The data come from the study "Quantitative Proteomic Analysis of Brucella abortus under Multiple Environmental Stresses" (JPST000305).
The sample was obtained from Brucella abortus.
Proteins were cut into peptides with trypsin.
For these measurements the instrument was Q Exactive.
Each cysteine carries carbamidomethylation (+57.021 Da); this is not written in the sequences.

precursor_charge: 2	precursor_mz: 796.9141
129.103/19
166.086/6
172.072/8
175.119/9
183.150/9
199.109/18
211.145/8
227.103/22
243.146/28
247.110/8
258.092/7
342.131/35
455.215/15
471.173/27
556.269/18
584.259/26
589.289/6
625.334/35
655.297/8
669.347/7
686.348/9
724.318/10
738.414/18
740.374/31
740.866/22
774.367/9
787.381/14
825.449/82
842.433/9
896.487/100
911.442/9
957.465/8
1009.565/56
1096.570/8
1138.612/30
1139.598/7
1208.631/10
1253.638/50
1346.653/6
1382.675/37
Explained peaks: 175.119: y1 +R, 625.334: y5, 738.414: y6 +I, 825.449: y7 +S, 896.487: y8 +A, 1009.565: y9 +L, 1138.612: y10 +E, 1253.638: y11 +D, 1382.675: y12 +E, 740.374: y13²⁺ +P, 211.145: b2 +LP, 455.215: b4 +ED, 584.259: b5 +E, 183.150: a2, 199.109: int PE-CO, 227.103: int PE, 342.131: int PED, 471.173: int PEDE, 655.297: int PEDELA
Match: LPEDELASIYTVSR
ID confidence: 99%
PTMs: none; Chemical formula: C70H113N17O25; Mass error: +2.7 ppm; Matched intensity: 73%; Backbone bonds with an ion: 10 of 13; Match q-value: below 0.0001; Source protein: Transcriptional regulator, GntR family (BruAb2_0763, Q577M0); Observed mass: 1591.814 Da